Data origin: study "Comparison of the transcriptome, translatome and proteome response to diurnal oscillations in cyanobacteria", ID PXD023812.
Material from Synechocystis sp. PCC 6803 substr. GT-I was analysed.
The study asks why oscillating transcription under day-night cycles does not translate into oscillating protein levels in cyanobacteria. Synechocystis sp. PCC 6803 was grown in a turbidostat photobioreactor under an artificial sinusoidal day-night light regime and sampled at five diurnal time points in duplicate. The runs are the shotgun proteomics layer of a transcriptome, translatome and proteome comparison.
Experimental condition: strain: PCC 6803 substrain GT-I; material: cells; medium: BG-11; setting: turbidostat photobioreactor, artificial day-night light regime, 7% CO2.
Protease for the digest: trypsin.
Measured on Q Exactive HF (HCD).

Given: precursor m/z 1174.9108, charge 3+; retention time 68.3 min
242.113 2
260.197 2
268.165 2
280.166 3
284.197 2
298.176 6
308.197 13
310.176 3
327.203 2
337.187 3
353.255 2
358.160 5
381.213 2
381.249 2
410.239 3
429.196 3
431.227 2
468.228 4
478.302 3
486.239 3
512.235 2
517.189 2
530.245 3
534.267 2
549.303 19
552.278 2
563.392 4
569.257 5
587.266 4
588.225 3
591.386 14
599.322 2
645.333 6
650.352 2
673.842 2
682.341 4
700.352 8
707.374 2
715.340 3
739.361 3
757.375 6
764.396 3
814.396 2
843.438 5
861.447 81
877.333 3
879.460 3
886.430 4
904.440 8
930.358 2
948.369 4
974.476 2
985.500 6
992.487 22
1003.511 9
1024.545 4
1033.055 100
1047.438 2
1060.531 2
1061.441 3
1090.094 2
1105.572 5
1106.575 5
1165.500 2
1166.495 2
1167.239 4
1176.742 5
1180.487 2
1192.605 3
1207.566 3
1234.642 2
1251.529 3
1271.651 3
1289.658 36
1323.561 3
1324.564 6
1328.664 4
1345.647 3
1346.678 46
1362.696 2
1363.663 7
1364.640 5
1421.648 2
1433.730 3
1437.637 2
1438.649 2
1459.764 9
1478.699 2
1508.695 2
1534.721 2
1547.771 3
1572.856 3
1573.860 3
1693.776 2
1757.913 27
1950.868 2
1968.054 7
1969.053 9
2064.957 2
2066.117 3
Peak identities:
- 310.176: y2 +YK
- 381.213: y3 +A
- 549.303: y5 +PA
- 650.352: y6 +T
- 707.374: y7 +G
- 764.396: y8 +G
- 861.447: y9 +P
- 431.227: y9(2+)
- 992.487: y10 +M
- 1105.572: y11 +L
- 1192.605: y12 +S
- 1289.658: y13 +P
- 645.333: y13(2+)
- 1346.678: y14 +G
- 673.842: y14(2+)
- 1459.764: y15 +L
- 1572.856: y16 +L
- 1547.771: y33(2+)
- 358.160: b3 +DLE
- 429.196: b4 +A
- 530.245: b5 +T
- 587.266: b6 +G
- 700.352: b7 +L
- 757.375: b8 +G
- 904.440: b9 +F
- 1003.511: b10 +V
- 1060.531: b11 +G
- 1207.566: b12 +M(+15.99)
- 1363.663: b14 +GV
- 1693.776: b18
- 1950.868: b21 +EGA
- 843.438: y9-H2O
- 974.476: y10-H2O
- 1271.651: y13-H2O
- 1328.664: y14-H2O
- 512.235: b5-H2O
- 569.257: b6-H2O
- 682.341: b7-H2O
- 739.361: b8-H2O
- 886.430: b9-H2O
- 985.500: b10-H2O
- 1345.647: b14-H2O
- 242.113: internal-GPS
- 268.165: internal-LGP
- 280.166: internal-PSL-H2O
- 298.176: internal-PSL
Call: DLEATGLGFVGM(+15.99)GVSGGEEGALLGPSLMPGGTPAAYK
Confidence: secure, 99%
Chemical formula: C154H244N38O52S2
Monoisotopic mass: 3521.7058 Da
Precursor mass error: +1.3 ppm
Explained intensity: 55%
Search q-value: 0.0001
Species: Synechocystis sp.
Order not fixed by the main ion series: D1-E3, G13-V14, S15-E18, E19-A21, P33-A34, Y36-K37
Probable co-eluting peptide: LGIPPLPLNAQQTTELC(+57.02)ELLK (2+), giving y2 260.197, b3 284.197, b4 381.249, b5 478.302, b6 591.386, y9 1106.575, y10 1234.642, y11 1362.696, y12 1433.730, b15 1573.860, y15 1757.913, y17 1968.054